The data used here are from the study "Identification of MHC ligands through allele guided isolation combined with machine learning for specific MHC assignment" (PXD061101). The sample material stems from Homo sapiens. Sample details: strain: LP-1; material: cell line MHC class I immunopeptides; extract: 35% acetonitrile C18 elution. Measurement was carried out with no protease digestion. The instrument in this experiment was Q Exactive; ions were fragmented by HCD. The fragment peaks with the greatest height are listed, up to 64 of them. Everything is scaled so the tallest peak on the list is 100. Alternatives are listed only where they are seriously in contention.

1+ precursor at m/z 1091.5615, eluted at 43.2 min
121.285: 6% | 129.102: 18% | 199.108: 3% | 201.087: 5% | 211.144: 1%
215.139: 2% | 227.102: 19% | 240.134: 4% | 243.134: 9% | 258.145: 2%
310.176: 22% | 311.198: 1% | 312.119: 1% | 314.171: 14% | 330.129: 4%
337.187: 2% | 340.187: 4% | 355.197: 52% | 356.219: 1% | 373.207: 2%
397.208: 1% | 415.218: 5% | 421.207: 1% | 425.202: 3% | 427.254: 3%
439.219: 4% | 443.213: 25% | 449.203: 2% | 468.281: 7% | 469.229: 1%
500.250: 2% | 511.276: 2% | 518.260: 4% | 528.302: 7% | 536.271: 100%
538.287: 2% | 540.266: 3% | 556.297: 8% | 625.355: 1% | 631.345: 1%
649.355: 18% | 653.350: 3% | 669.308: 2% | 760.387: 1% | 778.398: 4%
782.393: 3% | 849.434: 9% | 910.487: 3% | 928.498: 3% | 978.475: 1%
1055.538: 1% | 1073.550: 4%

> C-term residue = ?
Tyrosine, Y.

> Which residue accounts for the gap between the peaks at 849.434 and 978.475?
The gap comes to 129.041. The residue that fits is glutamate (E), residue mass 129.043.

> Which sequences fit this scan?
LEAELPEKY (99%)

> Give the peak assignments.
| m/z | ion |
|---|---|
| 199.108 | PE-CO internal |
| 201.087 | EA internal |
| 211.144 | LP internal |
| 215.139 | a2 |
| 227.102 | PE internal |
| 240.134 | EK-H2O internal |
| 243.134 | b2 |
| 258.145 | EK internal |
| 310.176 | y2 |
| 312.119 | EAE-H2O internal |
| 314.171 | b3 |
| 330.129 | EAE internal |
| 337.187 | PEK-H2O internal |
| 340.187 | ELP internal |
| 355.197 | PEK internal |
| 415.218 | a4 |
| 421.207 | y3-H2O |
| 425.202 | b4-H2O |
| 439.219 | y3 |
| 443.213 | b4 |
| 468.281 | LPEK internal |
| 469.229 | ELPE internal |
| 518.260 | y4-H2O |
| 528.302 | a5 |
| 536.271 | y4 |
| 538.287 | b5-H2O |
| 556.297 | b5 |
| 625.355 | a6 |
| 631.345 | y5-H2O |
| 649.355 | y5 |
| 653.350 | b6 |
| 760.387 | y6-H2O |
| 778.398 | y6 |
| 782.393 | b7 |
| 849.434 | y7 |
| 910.487 | b8 |
| 978.475 | y8 |
| 1073.550 | prec-H2O |

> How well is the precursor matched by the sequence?
The expected m/z is 1091.5619, making the error -0.4 ppm.

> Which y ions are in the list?
y2, y3, y4, y5, y6, y7 and y8.

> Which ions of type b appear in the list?
b2, b3, b4, b5, b6, b7 and b8.

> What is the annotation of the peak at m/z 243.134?
Peak at m/z 243.134, assigned b2: the first 2 residues (LE), charge 1+.